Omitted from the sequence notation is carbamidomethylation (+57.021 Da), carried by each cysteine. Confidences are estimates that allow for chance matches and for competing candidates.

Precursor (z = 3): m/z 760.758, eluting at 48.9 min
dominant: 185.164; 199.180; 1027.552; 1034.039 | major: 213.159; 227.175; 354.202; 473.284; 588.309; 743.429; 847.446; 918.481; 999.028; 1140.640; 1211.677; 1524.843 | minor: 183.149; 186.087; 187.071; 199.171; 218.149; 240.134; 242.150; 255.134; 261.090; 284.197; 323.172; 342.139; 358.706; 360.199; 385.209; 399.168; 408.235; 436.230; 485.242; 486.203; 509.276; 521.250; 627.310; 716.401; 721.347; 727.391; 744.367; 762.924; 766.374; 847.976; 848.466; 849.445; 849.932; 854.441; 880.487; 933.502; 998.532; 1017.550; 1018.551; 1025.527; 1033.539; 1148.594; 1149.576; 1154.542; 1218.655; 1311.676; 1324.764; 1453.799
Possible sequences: {"LLGSGSAGIAELAIFHPVDTIAK": "99%"}
Mods: none; Calculated monoisotopic mass: 2279.2525 Da; Share of listed intensity explained: 40%; Cleavages seen: 11 of 22; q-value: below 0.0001; Source protein: Mitochondrial carrier protein (CTHT_0007260, G0RYM9); Measured neutral mass: 2279.252 Da; Stretches of unproven order: S4-A7, G8-I9, A13-I14, P17-I21, A22-K23
Fragment ions: a2 = 199.180, y2 = 218.149, b2 = 227.175, int(AGI) = 242.150, b3 = 284.197, int(AELA) = 385.209, y7 = 743.429, y14++ = 762.924, y16++ = 847.976, y8 = 880.487, y20++ = 999.028, y21-H2O++ = 1018.551, y9 = 1027.552, prec++ = 1140.640, y11 = 1211.677, y12 = 1324.764, y13 = 1453.799, y14 = 1524.843

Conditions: Organism: Thermochaetoides thermophila. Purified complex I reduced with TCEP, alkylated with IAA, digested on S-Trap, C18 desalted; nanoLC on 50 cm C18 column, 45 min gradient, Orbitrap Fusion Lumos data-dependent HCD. Sample details: material: purified mitochondrial complex I. The proteins were cleaved with trypsin. Instrument and fragmentation method: Orbitrap Fusion Lumos, HCD.